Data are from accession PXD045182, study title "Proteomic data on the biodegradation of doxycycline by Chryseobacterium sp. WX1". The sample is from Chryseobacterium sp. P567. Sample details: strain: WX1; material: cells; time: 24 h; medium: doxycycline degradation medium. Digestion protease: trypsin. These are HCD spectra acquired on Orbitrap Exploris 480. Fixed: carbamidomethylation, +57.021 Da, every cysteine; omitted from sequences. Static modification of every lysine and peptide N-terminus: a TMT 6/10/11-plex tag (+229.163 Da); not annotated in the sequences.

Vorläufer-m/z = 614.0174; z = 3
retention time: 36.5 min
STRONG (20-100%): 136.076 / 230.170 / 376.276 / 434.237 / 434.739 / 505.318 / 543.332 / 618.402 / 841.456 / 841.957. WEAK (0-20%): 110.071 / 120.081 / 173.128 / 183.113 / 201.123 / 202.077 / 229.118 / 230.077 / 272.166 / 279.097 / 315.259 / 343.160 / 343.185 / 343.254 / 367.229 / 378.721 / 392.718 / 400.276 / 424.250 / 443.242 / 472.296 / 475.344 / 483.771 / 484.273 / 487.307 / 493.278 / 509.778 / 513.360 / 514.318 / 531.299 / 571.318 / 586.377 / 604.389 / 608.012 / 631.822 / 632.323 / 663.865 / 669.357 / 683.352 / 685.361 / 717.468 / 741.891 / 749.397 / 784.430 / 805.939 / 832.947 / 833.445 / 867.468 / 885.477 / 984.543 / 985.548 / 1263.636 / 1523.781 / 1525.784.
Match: not identified
Observed mass: 1839.030 Da